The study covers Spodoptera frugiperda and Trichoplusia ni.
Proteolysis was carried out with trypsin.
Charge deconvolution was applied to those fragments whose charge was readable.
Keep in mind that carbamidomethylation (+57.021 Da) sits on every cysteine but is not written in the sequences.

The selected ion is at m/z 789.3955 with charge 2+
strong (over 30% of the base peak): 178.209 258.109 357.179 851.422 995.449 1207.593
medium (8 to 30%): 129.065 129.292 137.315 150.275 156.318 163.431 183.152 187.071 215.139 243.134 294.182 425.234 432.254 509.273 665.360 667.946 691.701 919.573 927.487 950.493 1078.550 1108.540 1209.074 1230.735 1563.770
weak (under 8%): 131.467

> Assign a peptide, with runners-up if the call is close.
* AGEIEQVGEGVTNFK [near certain]

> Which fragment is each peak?
y2 +FK 294.182, y4 +TN 509.273, y6 +GV 665.360, y8 +GE 851.422, y9 +V 950.493, y10 +Q 1078.550, y11 +E 1207.593, b2 +AG 129.065, b3 +E 258.109, internal-GE 187.071, internal-EI-CO 215.139, internal-EI 243.134, internal-EQV 357.179